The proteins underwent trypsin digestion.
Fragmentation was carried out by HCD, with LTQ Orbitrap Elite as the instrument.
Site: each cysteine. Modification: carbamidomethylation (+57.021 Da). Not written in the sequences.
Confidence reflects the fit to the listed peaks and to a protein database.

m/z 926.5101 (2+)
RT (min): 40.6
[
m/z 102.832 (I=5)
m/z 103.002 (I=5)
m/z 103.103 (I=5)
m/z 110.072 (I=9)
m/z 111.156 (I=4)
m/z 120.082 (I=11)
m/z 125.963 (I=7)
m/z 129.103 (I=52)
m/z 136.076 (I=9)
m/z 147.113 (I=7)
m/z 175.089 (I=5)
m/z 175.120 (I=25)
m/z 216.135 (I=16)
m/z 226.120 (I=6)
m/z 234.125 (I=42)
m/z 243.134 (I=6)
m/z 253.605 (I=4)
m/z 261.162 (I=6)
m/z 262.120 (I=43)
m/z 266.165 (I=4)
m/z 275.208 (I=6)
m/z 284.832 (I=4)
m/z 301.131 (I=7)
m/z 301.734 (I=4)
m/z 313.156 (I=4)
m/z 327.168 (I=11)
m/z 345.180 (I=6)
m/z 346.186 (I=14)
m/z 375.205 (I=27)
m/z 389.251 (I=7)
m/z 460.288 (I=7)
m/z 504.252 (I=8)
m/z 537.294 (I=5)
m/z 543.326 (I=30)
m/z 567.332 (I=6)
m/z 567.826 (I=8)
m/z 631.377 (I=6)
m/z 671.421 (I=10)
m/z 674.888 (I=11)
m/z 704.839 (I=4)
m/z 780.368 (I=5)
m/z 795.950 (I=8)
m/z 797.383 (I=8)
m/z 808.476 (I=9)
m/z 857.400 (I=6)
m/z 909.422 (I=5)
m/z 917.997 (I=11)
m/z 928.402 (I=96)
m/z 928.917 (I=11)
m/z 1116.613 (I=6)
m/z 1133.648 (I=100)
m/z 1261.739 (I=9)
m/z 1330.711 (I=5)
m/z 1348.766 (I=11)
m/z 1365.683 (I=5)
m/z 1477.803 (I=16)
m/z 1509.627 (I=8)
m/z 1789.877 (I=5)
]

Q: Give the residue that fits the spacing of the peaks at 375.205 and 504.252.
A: It works out to 129.047, which fits glutamate (E) (residue mass 129.043).

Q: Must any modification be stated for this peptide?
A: None.

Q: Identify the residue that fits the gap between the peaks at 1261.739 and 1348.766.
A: They sit 87.027 apart, and that matches serine (S) (residue mass 87.032).

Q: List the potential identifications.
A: NFIESKPEVHKPTVAR (prob. 99%)

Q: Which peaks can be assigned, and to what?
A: 110.072 imm H | 120.082 imm F | 175.120 y1+ | 216.135 SK internal | 234.125 a2+ | 243.134 IE internal | 261.162 FI internal | 262.120 b2+ | 327.168 ESK-H2O internal | 345.180 ESK internal | 375.205 b3+ | 504.252 b4+ | 543.326 y5+ | 567.332 y10++ | 631.377 y11++ | 671.421 y6+ | 674.888 y12++ | 795.950 y14++ | 808.476 y7+ | 917.997 precursor-NH3++ | 1116.613 y10-NH3+ | 1133.648 y10+ | 1261.739 y11+ | 1348.766 y12+ | 1477.803 y13+

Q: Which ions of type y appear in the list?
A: y1, y5, y6, y7, y10, y11, y12, y13 and y14.